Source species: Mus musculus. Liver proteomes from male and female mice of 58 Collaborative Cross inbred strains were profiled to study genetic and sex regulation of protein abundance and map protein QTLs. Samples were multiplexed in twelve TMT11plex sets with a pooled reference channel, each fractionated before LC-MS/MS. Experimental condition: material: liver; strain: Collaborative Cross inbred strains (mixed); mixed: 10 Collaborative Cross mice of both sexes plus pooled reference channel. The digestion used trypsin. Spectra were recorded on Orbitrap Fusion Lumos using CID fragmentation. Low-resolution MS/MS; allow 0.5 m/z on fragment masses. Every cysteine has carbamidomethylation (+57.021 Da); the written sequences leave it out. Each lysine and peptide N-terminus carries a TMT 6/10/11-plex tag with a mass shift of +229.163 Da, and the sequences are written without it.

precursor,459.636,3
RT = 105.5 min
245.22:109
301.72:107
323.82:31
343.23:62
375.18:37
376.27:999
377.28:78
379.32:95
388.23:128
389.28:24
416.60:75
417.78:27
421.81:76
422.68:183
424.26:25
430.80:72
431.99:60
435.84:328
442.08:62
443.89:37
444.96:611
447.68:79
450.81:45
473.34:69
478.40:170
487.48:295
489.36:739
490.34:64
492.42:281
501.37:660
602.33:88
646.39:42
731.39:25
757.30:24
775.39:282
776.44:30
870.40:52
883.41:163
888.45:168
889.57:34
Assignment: YLPLTALK (prob. 85%) or LALTM[+15.9949]LIK (prob. 5%)
The fragments do not clearly separate these candidates.
Calculated monoisotopic mass: 1375.8845 Da | Backbone bonds with an ion: 3 of 7 | Species: Mus musculus
Identified fragments (top candidate): 376.27 y1; 489.36 y2; 501.37 b7^2; 444.96 b6^2; 435.84 b6-18^2; 492.42 b7-18^2; 478.40 a2; 888.45 b6; 388.23 y5^2; 245.22 y2^2; 377.28 y1+i; 490.34 y2+i; 889.57 b6+i